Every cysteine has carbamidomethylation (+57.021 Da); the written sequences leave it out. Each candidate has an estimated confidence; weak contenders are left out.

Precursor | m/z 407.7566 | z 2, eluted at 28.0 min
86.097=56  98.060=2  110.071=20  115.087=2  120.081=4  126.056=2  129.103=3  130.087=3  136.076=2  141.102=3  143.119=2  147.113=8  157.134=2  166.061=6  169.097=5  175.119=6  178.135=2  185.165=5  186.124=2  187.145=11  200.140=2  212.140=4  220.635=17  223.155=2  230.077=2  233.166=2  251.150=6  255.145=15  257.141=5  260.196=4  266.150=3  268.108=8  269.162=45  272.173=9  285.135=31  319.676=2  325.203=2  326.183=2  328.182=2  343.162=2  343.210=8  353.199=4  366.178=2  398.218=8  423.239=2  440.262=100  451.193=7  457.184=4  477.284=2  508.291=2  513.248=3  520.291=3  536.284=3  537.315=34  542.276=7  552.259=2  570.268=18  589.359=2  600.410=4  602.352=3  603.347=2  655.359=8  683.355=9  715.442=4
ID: DVLNILK (0.40); else VLDNLLK (0.20)
Observed mass: 813.499 Da
Annotation for the leading candidate:
86.097,L/I immonium
129.103,y1-H2O
130.087,y1-NH3
147.113,y1
260.196,y2
328.182,b3
600.410,y5
Looks chimeric with: FHLDGIPPAPR (3+), giving y1 175.119, y2 272.173, b2 285.135, y3 343.210, b3 398.218, y4 440.262, b4 513.248, y5 537.315, b5 570.268, b6 683.355

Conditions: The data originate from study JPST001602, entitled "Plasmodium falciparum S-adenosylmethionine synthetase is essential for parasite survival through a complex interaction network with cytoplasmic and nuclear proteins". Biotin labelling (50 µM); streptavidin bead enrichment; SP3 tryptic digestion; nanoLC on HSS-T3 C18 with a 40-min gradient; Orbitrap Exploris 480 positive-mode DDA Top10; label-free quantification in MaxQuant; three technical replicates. Experimental condition: organism: Plasmodium falciparum; strain: NF54; extract: streptavidin pull-down of biotinylated proteins; method: nanoLC-MS/MS Orbitrap Exploris 480 DDA positive mode. The protease used was trypsin. Spectra were acquired by HCD fragmentation.